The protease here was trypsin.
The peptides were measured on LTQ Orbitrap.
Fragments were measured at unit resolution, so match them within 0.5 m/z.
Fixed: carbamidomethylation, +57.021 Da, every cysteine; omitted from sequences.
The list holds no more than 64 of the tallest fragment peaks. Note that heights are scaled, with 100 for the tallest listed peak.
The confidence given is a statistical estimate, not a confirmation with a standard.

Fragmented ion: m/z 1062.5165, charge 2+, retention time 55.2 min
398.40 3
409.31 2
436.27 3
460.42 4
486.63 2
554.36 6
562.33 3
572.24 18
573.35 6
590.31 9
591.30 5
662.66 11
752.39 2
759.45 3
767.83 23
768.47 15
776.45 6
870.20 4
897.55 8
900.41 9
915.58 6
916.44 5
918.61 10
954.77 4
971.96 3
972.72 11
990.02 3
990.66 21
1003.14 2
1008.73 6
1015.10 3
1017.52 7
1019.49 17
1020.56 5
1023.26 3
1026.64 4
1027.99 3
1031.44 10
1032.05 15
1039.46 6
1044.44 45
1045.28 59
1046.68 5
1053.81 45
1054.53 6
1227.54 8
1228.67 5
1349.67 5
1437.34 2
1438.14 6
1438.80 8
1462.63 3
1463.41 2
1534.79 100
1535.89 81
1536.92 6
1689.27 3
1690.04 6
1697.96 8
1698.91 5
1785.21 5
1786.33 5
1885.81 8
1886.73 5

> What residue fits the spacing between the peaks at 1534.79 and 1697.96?
The separation is 163.17, consistent with tyrosine (Y) at residue mass 163.06.

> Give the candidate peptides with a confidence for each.
HTTSYPPLCYQNPEAALR(+6.02), probability 0.99

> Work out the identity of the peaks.
436.27  y4
662.66  y6 +PE
776.45  y7 +N
1227.54  y10 +CYQ
1534.79  y13 +PPL
767.83  y13²⁺
1697.96  y14 +Y
1885.81  y16 +TS
590.31  b5
897.55  b8 +PPL
1462.63  b12
972.72  b17²⁺
409.31  b4-H2O
572.24  b5-H2O
1039.46  b9-H2O
562.33  a5
1053.81  p-H2O²⁺
573.35  b5-H2O+i
1228.67  y10+i
1535.89  y13+i
1698.91  y14+i
1886.73  y16+i